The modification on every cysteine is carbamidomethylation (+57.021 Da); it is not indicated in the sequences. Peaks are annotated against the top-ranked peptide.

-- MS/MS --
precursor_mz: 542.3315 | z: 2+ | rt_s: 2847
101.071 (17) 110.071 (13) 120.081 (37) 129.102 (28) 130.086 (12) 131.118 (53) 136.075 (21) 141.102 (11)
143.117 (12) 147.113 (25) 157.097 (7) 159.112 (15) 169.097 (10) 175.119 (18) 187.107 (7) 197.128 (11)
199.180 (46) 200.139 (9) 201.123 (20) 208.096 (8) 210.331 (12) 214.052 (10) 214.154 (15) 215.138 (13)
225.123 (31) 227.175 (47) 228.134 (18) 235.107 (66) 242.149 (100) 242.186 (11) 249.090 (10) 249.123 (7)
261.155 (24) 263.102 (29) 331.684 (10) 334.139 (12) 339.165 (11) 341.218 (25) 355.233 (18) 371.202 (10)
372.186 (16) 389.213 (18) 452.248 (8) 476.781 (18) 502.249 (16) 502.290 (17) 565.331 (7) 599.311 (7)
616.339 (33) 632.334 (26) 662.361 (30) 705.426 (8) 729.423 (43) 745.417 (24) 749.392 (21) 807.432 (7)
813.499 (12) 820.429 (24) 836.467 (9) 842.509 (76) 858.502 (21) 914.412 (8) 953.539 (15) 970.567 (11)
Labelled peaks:
242.149 → b2
842.509 → y7
729.423 → y6
616.339 → y5
225.123 → b2-NH3
129.102 → y1-H2O
341.218 → LLN internal
147.113 → y1
261.155 → y2
389.213 → y3
355.233 → b3
101.071 → imm. Q
372.186 → y3-NH3
214.154 → a2
953.539 → y8-NH3
130.086 → y1-NH3
970.567 → y8
371.202 → y3-H2O
565.331 → b5-NH3
599.311 → y5-NH3
Possible peptides:
1) IQLLNLQNK (confidence 99%)
Modified residues: none
Chemical formula: C48H86N14O14
Calculated monoisotopic mass: 1082.6448 Da
Backbone bonds with an ion: 7 of 8
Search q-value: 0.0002

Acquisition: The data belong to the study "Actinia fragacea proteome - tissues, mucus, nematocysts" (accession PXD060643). Source species: Actinia fragacea. Experimental condition: material: nematocysts; extract: SDT buffer protein extract, trypsin digest. Peptides were produced with trypsin as the protease. The data come from Q Exactive HF.